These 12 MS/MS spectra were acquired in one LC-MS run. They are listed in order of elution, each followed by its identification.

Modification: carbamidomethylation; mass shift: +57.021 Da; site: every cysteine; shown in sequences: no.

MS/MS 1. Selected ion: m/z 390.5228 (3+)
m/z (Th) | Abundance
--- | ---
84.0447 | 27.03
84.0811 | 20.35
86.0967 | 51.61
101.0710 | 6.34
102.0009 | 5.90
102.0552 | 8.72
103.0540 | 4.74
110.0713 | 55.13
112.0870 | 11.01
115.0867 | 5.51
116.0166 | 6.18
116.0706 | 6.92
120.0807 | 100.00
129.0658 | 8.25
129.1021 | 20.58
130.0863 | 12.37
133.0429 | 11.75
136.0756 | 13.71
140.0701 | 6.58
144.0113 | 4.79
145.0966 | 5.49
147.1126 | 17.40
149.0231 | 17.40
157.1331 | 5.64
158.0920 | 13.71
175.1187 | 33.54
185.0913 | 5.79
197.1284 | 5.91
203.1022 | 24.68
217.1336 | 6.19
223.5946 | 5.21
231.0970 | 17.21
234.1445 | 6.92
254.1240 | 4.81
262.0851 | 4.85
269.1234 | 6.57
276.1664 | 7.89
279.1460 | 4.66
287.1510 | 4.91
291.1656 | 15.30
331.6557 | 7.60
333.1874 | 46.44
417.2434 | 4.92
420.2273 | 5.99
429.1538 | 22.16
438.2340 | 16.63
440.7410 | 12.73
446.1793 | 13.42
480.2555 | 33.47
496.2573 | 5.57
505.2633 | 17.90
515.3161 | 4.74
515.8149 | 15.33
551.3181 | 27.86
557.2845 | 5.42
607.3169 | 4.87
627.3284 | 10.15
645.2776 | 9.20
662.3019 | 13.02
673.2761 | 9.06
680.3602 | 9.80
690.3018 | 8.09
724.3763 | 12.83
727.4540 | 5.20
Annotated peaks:
- 175.12: y1
- 276.17: y2
- 333.19: y3
- 480.26: y4
- 627.33: y5
- 724.38: y6
- 440.74: y7^2
- 505.26: y8^2
- 446.18: b3
- 223.59: b3^2
- 690.30: b5
- 158.09: y1-17
- 496.26: y8-18^2
- 429.15: b3-17
- 673.28: b5-17
- 133.04: a1
- 262.09: a2
- 662.30: a5
- 84.04: imm E-18
- 102.06: imm E
- 112.09: imm R-17
- 120.08: imm F
Proposed peptides:
1. CERPFFGTR (high)
Mods: only the fixed ones
Elemental formula: C51H76N16O14S
Calculated monoisotopic mass: 1168.5448 Da
Protein: LIM domain-containing protein (MEDL_47921, A0A8S3TPM9)

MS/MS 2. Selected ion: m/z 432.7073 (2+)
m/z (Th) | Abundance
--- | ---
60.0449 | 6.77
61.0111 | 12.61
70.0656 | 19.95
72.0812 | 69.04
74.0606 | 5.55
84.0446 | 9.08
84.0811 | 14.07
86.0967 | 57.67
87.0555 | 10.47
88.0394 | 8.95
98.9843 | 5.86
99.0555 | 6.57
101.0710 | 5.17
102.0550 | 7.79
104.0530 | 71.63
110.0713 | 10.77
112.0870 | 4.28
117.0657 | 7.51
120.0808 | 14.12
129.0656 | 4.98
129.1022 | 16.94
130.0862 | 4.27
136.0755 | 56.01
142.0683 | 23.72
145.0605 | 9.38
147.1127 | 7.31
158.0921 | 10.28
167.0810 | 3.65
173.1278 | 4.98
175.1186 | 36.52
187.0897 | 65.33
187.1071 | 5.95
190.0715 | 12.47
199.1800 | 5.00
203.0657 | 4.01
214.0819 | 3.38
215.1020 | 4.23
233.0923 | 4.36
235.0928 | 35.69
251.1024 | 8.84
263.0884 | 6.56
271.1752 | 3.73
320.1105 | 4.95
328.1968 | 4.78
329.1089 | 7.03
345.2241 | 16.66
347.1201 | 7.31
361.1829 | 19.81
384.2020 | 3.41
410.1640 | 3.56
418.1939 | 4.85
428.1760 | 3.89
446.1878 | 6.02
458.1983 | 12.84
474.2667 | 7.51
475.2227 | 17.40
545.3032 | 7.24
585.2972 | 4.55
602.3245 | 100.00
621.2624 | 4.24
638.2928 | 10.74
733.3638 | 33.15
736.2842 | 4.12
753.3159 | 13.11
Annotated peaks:
- 175.12: y1
- 345.22: y3
- 474.27: y4
- 545.30: y5
- 602.32: y6
- 733.36: y7
- 263.09: b2
- 320.11: b3
- 158.09: y1-17
- 271.18: y2-17
- 328.20: y3-17
- 585.30: y6-17
- 235.09: a2
- 101.07: GA-28 internal
- 129.07: GA internal
- 84.04: imm E-18
- 86.10: imm L/I
- 102.06: imm E
- 104.05: imm M
- 112.09: imm R-17
Proposed peptides:
1. MMGAEGLR (high)
Mods: none
Elemental formula: C34H61N11O11S2
Calculated monoisotopic mass: 863.3993 Da
Protein: Glycine cleavage system P protein (MEDL_18607, A0A8S3R8L1)

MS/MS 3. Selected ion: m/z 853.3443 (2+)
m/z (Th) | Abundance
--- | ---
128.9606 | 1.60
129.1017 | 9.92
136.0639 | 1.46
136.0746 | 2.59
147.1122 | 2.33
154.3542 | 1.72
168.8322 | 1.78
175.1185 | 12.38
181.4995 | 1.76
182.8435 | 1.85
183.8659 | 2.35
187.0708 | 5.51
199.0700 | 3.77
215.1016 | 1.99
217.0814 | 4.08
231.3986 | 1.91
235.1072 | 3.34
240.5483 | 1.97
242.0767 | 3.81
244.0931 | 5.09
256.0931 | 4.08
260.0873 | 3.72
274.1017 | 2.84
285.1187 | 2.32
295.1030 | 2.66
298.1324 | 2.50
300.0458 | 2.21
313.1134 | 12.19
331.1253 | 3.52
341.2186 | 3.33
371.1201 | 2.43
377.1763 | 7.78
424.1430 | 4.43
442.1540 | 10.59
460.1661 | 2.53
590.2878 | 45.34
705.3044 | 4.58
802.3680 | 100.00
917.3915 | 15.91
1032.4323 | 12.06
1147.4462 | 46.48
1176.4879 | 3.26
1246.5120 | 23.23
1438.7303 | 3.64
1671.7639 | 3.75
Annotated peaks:
- 175.12: y1
- 377.18: y3
- 590.29: y6
- 802.37: y8
- 917.39: y9
- 1147.45: y11
- 1246.51: y12
- 187.07: b2
- 244.09: b3
- 331.13: b4
- 460.17: b5
- 313.11: b4-18
- 442.15: b5-18
- 199.07: SE-18 internal
- 215.10: VD internal
- 217.08: SE internal
- 242.08: DGS-18 internal
- 256.09: GSE-18 internal
- 260.09: DGS internal
- 274.10: GSE internal
Proposed peptides:
1. ADGSEVDDDPDGGVSDR (high)
Mods: none
Elemental formula: C65H100N20O34
Calculated monoisotopic mass: 1704.6711 Da
Protein: ABCD2 (MEDL_32465, A0A8S3SJM0)

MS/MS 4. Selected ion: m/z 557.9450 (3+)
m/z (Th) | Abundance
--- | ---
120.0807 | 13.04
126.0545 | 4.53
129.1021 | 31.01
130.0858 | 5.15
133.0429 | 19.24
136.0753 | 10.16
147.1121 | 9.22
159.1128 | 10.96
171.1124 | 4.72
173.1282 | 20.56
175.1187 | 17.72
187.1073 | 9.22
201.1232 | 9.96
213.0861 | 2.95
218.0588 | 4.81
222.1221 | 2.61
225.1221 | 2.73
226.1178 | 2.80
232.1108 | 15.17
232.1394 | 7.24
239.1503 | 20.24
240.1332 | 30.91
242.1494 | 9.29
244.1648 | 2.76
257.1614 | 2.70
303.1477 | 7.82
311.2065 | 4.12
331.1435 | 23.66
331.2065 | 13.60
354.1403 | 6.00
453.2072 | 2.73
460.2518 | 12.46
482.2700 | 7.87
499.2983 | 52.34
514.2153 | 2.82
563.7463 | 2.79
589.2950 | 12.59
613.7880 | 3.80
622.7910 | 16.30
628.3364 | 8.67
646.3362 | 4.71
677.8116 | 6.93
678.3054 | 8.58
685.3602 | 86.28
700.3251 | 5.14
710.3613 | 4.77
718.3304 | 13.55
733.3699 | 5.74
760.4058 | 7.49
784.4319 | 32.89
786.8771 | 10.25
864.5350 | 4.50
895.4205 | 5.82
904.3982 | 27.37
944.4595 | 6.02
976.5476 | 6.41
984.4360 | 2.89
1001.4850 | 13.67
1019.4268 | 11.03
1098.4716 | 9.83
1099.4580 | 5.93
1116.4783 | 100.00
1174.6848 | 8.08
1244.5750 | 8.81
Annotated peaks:
- 175.12: y1
- 232.14: y2
- 331.21: y3
- 460.25: y4
- 589.30: y5
- 718.33: y6
- 904.40: y8
- 1019.43: y9
- 1116.48: y10
- 1244.58: y11
- 622.79: y11^2
- 786.88: y14^2
- 187.11: b2
- 700.33: y6-18
- 1098.47: y10-18
- 1099.46: y10-17
- 613.79: y11-18^2
- 677.81: y12-18^2
- 678.31: y12-17^2
- 159.11: a2
Proposed peptides:
1. VSIQKPDGEEEEVGR (high)
Mods: none
Elemental formula: C69H114N20O28
Calculated monoisotopic mass: 1670.8111 Da
Protein: PRKAR (MEDL_40463, A0A8S3T1H3)

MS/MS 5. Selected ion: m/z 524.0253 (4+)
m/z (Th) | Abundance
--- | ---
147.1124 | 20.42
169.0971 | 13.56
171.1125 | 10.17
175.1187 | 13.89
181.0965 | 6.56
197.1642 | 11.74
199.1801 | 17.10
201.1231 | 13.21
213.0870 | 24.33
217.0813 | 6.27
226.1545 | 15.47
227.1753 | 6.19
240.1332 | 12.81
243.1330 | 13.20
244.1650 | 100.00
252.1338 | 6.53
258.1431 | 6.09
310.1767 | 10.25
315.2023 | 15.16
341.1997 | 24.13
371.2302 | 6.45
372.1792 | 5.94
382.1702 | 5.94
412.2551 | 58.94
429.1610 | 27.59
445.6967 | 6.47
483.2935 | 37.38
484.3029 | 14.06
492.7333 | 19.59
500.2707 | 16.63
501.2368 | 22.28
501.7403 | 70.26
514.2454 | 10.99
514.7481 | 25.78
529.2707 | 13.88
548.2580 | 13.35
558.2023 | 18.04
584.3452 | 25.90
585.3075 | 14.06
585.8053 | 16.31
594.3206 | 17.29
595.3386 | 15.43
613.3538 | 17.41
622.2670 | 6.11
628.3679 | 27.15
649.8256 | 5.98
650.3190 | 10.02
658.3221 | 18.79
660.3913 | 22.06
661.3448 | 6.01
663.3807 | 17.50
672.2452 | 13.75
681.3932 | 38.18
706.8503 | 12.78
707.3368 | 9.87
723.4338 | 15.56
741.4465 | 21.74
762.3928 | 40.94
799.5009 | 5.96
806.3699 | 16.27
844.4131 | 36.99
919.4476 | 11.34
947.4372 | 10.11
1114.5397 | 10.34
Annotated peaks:
- 147.11: y1
- 244.17: y2
- 315.20: y3
- 412.26: y4
- 483.29: y5
- 584.35: y6
- 681.39: y7
- 341.20: y7^2
- 258.14: b2
- 500.27: b4
- 628.37: b5
- 741.45: b6
- 371.23: b6^2
- 585.31: b10^2
- 649.83: b11^2
- 706.85: b12^2
- 226.15: y2-18
- 663.38: y7-18
- 240.13: b2-18
- 723.43: b6-18
- 169.10: AP internal
- 213.09: PD internal
- 217.08: DT internal
- 243.13: EL internal
- 372.18: EEL internal
- 429.16: PDTD internal
- 558.20: PDTDE internal
- 672.25: PDTDEN internal
- 585.81: b10^2 13C
Proposed peptides:
1. KEELKIPDTDENPTAPAPK (high)
Mods: none
Elemental formula: C91H149N23O33
Calculated monoisotopic mass: 2092.0688 Da
Protein: V-type proton ATPase subunit a (MEDL_43983, A0A8S3TBN6)

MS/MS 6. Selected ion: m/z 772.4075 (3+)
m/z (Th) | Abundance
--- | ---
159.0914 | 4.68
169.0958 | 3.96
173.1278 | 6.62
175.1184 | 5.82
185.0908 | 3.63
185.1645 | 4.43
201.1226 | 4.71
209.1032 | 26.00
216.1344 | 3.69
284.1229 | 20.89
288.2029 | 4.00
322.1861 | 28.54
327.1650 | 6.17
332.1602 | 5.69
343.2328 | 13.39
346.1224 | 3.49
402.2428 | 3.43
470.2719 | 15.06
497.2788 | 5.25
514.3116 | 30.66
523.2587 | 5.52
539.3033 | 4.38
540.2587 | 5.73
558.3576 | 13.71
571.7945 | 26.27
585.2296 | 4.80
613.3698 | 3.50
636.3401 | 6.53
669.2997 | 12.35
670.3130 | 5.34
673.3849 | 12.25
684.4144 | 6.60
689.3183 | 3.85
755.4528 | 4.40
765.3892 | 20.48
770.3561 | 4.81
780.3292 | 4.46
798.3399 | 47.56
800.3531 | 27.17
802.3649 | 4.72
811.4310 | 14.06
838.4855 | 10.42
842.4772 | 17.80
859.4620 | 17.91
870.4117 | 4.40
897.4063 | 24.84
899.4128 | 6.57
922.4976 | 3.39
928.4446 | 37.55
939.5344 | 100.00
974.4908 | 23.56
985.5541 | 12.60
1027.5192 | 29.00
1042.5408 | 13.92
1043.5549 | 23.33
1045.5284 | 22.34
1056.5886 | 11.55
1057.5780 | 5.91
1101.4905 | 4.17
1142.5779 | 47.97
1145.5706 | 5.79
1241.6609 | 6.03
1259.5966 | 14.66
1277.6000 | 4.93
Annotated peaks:
- 514.31: y4
- 613.37: y5
- 684.41: y6
- 755.45: y7
- 842.48: y8
- 939.53: y9
- 470.27: y9^2
- 523.26: b5
- 636.34: b6
- 765.39: b7
- 928.44: b8
- 1027.52: b9
- 1277.60: b11
- 497.28: y4-17
- 922.50: y9-17
- 1259.60: b11-18
- 327.17: PSAA internal
Proposed peptides:
1. AVSHQLEYVYSVPSAAVPNRK (high)
Mods: none
Elemental formula: C104H163N29O31
Calculated monoisotopic mass: 2314.2070 Da

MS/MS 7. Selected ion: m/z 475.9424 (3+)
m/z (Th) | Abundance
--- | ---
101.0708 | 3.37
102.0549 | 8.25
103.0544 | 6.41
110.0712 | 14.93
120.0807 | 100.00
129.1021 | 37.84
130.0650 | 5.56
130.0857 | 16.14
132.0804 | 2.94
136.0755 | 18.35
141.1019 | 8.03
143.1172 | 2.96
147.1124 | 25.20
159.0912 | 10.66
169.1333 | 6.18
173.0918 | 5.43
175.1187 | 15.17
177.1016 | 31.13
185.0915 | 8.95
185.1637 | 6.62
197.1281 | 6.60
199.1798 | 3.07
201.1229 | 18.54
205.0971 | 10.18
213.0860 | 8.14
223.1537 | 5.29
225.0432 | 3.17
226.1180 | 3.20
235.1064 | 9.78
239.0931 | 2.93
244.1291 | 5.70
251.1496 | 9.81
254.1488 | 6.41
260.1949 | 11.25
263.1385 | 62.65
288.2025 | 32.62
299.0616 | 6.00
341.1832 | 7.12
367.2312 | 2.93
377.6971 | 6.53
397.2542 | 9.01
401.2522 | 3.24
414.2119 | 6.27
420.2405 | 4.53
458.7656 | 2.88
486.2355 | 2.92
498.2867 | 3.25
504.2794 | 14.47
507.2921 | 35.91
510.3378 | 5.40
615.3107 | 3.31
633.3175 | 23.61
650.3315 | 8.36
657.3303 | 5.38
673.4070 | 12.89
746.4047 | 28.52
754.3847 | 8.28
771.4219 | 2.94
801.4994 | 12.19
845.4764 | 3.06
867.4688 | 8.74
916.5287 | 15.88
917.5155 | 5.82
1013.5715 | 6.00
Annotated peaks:
- 147.11: y1
- 260.19: y2
- 397.25: y3
- 510.34: y4
- 673.41: y5
- 801.50: y6
- 401.25: y6^2
- 916.53: y7
- 458.77: y7^2
- 1013.57: y8
- 507.29: y8^2
- 129.10: y1-18
- 130.09: y1-17
- 498.29: y8-18^2
- 102.05: a1
- 341.18: PDK internal
- 414.21: YIH internal
- 754.38: PDKYIH internal
- 110.07: imm H
- 136.08: imm Y
Proposed peptides:
1. EGLIPDKYIHIK (high)
Mods: none
Elemental formula: C67H108N16O18
Calculated monoisotopic mass: 1424.8028 Da
Protein: SRGAP (MEDL_34433, A0A8S3SLG4)

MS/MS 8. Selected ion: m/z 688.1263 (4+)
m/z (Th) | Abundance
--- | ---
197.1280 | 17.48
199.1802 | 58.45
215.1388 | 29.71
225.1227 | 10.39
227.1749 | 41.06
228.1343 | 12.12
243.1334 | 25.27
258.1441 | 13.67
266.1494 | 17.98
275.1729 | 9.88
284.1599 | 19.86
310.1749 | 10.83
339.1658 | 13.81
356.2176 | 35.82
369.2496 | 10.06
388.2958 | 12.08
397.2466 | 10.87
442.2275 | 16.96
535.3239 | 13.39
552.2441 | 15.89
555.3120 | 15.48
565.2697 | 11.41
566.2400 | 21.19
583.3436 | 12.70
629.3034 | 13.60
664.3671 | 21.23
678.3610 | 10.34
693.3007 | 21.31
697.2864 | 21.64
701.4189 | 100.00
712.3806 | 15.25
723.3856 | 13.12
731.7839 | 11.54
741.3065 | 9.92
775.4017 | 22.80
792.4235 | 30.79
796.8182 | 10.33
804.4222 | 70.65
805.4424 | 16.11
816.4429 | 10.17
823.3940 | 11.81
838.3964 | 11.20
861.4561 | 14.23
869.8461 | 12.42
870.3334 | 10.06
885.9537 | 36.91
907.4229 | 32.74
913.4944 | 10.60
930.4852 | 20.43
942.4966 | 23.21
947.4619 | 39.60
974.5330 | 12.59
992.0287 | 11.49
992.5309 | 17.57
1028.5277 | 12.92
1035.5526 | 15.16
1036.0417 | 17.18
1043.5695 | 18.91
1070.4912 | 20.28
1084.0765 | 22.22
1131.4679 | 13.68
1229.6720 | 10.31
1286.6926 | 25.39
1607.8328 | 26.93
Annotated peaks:
- 388.30: y3
- 701.42: y6
- 816.44: y7
- 930.49: y8
- 1043.57: y9
- 1229.67: y11
- 1286.69: y12
- 712.38: y13^2
- 885.95: y16^2
- 942.50: y17^2
- 992.03: y18^2
- 1035.55: y19^2
- 1084.08: y20^2
- 227.17: b2
- 356.22: b3
- 583.34: b5
- 1607.83: b15
- 804.42: b15^2
- 723.39: b13-18^2
- 199.18: a2
- 215.14: LE-28 internal
- 225.12: LE-18 internal
- 228.13: LN internal
- 243.13: LE internal
- 266.15: PSV-18 internal
- 284.16: PSV internal
- 397.25: PSVI internal
- 442.23: VIND internal
- 555.31: PTDKL internal
- 565.27: PSHGSV internal
- 992.53: y18^2 13C
Proposed peptides:
1. ILELNPSVIYPSHGSVINDPTDKLK (high)
Mods: none
Elemental formula: C124H201N31O39
Calculated monoisotopic mass: 2748.4698 Da
Protein: LACTB2 (MEDL_51261, A0A8S3U0L6)

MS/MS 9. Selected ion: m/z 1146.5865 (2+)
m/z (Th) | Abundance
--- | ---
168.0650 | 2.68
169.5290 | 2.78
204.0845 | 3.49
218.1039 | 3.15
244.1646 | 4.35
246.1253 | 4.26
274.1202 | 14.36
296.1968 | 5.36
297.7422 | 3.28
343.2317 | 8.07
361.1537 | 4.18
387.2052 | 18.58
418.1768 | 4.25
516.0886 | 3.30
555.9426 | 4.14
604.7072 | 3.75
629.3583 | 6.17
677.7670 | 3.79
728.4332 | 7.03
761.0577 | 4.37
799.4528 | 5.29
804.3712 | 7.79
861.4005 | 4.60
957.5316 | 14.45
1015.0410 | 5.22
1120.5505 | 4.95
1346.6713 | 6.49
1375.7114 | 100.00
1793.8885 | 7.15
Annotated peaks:
- 343.23: y3
- 629.36: y6
- 728.43: y7
- 957.53: y10
- 1375.71: y14
- 274.12: b2
- 387.21: b3
- 804.37: b7
- 246.13: a2
- 361.15: LSC internal
Proposed peptides:
1. ICLLSCGIPTGYGTAVNTAPVK (fairly high)
Mods: only the fixed ones
Elemental formula: C100H166N26O31S2
Calculated monoisotopic mass: 2291.1654 Da
Protein: FrmA (MEDL_59682, A0A8S3UV41)

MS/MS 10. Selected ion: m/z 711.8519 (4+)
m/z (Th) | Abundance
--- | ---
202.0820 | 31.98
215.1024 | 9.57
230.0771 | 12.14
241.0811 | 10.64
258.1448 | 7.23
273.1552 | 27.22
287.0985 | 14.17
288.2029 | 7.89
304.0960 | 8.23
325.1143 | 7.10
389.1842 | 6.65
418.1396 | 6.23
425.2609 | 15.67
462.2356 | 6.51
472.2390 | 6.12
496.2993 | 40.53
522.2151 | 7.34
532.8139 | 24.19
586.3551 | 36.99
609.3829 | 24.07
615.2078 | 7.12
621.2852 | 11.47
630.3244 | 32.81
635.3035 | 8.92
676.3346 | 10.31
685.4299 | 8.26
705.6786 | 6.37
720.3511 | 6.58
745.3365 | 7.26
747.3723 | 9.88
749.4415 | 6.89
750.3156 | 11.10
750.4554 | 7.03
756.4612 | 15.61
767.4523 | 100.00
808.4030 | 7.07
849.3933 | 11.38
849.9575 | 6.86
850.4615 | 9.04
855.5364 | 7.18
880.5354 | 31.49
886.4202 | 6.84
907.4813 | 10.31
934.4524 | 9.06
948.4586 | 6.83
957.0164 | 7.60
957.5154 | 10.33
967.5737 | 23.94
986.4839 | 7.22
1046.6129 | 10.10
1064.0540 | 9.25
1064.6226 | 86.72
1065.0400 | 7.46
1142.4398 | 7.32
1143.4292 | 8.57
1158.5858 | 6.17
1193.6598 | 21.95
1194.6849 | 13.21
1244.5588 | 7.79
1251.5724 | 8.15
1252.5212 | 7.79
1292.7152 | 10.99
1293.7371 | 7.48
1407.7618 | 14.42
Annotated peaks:
- 288.20: y2
- 425.26: y3
- 496.30: y4
- 609.38: y5
- 767.45: y7
- 880.54: y8
- 967.57: y9
- 1064.62: y10
- 532.81: y10^2
- 1193.66: y11
- 1292.72: y12
- 1407.76: y13
- 849.96: y15^2
- 907.48: y16^2
- 957.02: y17^2
- 1064.05: y19^2
- 202.08: b3
- 749.44: y7-18
- 1046.61: y10-18
- 215.10: VD internal
- 230.08: DN internal
- 258.14: SLG internal
- 287.10: DNG internal
- 304.10: GMD internal
- 418.14: DNGM internal
- 472.24: KDVE internal
- 850.46: y15^2 13C
- 957.52: y17^2 13C
Proposed peptides:
1. SGGVDNGMDVVDYKDVEPSLGTLAHIR (high)
Mods: none
Elemental formula: C121H194N34O43S
Calculated monoisotopic mass: 2843.3760 Da

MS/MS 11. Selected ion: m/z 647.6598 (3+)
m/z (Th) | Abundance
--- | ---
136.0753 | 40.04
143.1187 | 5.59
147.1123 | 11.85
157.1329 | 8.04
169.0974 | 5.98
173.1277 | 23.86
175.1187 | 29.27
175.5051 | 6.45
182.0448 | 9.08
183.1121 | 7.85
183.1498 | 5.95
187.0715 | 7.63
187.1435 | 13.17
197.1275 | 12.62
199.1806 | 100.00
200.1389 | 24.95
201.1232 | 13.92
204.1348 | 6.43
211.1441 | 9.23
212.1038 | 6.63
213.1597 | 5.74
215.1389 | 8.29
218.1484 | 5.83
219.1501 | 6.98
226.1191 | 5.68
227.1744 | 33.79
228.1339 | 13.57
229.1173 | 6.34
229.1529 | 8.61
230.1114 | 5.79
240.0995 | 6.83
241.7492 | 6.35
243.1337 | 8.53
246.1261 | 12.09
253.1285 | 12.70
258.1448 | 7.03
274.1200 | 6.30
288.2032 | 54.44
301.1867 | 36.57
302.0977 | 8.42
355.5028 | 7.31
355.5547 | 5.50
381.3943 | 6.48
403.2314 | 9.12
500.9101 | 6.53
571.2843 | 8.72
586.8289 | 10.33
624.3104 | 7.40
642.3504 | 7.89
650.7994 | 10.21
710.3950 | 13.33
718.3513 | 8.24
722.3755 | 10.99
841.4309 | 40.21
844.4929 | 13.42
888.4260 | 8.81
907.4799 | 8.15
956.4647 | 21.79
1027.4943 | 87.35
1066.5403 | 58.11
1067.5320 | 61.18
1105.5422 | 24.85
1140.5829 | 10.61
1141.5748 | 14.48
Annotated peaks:
- 175.12: y1
- 288.20: y2
- 403.23: y3
- 710.40: y6
- 841.43: y7
- 956.46: y8
- 1027.49: y9
- 1140.58: y10
- 650.80: y11^2
- 227.17: b2
- 199.18: a2
- 302.10: DGE internal
Proposed peptides:
1. IIIDGECIADMGLHDLR (high)
Mods: only the fixed ones
Elemental formula: C82H137N23O27S2
Calculated monoisotopic mass: 1939.9496 Da
Protein: ABC-type glutathione-S-conjugate transporter (MEDL_3617, A0A8S3PYI9)

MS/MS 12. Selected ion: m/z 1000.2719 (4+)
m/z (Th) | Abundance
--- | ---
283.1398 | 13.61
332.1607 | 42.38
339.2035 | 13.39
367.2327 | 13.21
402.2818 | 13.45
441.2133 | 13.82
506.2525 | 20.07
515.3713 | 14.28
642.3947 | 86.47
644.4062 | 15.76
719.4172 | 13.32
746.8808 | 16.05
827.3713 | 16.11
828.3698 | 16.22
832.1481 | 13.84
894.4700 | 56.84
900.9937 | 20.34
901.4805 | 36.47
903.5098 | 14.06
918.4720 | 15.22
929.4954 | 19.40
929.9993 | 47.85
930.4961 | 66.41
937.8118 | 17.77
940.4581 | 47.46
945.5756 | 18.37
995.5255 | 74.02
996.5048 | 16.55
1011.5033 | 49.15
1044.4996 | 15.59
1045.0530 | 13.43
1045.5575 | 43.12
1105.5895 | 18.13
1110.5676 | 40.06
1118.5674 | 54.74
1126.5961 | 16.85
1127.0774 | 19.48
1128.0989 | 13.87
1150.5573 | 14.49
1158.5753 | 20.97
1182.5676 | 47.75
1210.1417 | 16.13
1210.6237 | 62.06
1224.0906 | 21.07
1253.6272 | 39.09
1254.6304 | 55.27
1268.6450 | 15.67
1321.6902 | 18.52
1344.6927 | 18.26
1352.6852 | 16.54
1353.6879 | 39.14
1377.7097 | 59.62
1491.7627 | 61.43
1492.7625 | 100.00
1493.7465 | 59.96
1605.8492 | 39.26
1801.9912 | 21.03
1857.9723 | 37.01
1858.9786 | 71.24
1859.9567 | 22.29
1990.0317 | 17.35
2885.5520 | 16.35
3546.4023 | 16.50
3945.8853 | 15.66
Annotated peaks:
- 402.28: y3
- 515.37: y4
- 644.41: y5
- 945.58: y8
- 1105.59: y9
- 1377.71: y12
- 1491.76: y13
- 900.99: y16^2
- 1857.97: y17
- 929.50: y17^2
- 1210.14: y22^2
- 827.37: b7
- 940.46: b8
- 1182.57: b10
- 1253.63: b11
- 1352.69: b12
- 996.50: b18-18^2
- 283.14: NPA internal
- 332.16: PAY internal
- 367.23: GPVI internal
- 828.37: b7 13C
- 1254.63: b11 13C
- 1492.76: y13 13C
- 1858.98: y17 13C
Proposed peptides:
1. ELPDEDKIELAVINPAYVMGPVINGSQCTSLEIVKR (fairly high)
Mods: only the fixed ones
Elemental formula: C175H289N45O57S2
Calculated monoisotopic mass: 3997.0540 Da
Protein: NAD-dependent epimerase/dehydratase domain-containing protein (MEDL_32712, A0A8S3SEA7)

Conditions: The analysed material came from Mytilus edulis. Recorded for this sample: material: digestive gland mitochondria; extract: phosphoprotein enrichment; treatment: hypoxia-reoxygenation (10 min anoxia, 15 min reoxygenation). The proteins were cleaved with trypsin. The instrument in this experiment was Q Exactive.